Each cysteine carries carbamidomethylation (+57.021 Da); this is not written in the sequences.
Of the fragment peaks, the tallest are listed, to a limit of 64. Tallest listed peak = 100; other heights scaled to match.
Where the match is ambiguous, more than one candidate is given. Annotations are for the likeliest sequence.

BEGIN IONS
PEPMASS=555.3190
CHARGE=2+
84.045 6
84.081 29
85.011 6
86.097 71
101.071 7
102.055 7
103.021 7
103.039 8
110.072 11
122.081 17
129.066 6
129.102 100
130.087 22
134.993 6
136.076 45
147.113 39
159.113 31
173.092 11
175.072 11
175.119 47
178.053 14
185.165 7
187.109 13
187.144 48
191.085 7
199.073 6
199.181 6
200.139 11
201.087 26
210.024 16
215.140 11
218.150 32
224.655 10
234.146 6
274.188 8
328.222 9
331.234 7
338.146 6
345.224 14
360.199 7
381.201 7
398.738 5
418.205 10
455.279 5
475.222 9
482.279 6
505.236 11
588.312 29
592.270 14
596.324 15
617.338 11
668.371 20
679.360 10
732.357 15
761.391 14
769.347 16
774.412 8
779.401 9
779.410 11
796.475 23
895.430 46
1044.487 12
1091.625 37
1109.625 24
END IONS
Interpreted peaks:
147.11,y1
218.15,y2
331.23,y3
668.37,y6
796.48,y7
398.74,y7++
455.28,y8++
201.09,b2
779.40,b7
129.10,y1-H2O
130.09,y1-NH3
200.14,y2-H2O
761.39,b7-H2O
381.20,b7-H2O++
102.06,a1
173.09,a2
1109.63,parent
338.15,int(EAH)
84.05,immonium E-H2O
84.08,immonium K-NH3
86.10,immonium L/I
110.07,immonium H
Proposed sequence: EAIKEAHIAK, probability 99%
Modified residues: none
Precursor error: -0.6 ppm
Explained intensity: 43%
From protein: Pleiotropic ABC efflux transporter of multiple drugs (PDR5, P33302)
Residues: 477-486
Protein's organism: Saccharomyces cerevisiae
Precursor neutral mass: 1108.623 Da

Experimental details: Organisms in this study: Chlamydomonas reinhardtii and Saccharomyces cerevisiae. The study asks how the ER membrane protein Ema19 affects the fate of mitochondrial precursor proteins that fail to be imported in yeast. Sample conditions: material: cell lysate; medium: full medium with 2% glucose; extract: GFP-Trap co-immunoprecipitation, on-bead tryptic digest. Protease used: trypsin. Instrument for these spectra: Q Exactive HF. Multiply charged fragments may be listed at their singly charged m/z, since the data were charge-deconvoluted.